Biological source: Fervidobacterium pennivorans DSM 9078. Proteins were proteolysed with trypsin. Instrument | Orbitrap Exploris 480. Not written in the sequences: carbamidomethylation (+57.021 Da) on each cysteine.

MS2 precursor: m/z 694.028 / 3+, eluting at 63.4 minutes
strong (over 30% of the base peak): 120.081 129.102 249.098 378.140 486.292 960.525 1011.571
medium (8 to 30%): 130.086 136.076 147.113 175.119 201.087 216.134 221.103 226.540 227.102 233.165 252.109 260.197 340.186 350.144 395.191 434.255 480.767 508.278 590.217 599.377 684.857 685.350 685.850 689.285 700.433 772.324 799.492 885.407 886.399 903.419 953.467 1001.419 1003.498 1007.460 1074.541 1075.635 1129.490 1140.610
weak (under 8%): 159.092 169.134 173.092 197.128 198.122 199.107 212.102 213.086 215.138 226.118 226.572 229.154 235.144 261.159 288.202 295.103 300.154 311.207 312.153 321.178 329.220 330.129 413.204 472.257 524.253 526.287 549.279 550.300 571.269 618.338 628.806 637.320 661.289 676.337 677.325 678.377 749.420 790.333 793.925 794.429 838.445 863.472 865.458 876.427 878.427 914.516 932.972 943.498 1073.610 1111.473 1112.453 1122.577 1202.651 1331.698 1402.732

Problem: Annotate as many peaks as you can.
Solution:
* 175.12 = y1
* 550.30 = y4
* 749.42 = y6
* 863.47 = y7
* 960.53 = y8
* 480.77 = y8(2+)
* 1073.61 = y9
* 1202.65 = y10
* 1331.70 = y11
* 1402.73 = y12
* 876.43 = y15(2+)
* 932.97 = y16(2+)
* 216.13 = b2
* 329.22 = b3
* 878.43 = b8
* 1007.46 = b9
* 943.50 = y8-NH3
* 472.26 = y8-NH3(2+)
* 198.12 = b2-H2O
* 199.11 = b2-NH3
* 311.21 = b3-H2O
* 300.15 = internal LDA
* 330.13 = internal AEE
* 340.19 = internal EIP
* 120.08 = imm(F)
* 136.08 = imm(Y)

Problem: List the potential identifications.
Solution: SKLDAYAEEIPNAKEVFR (99%)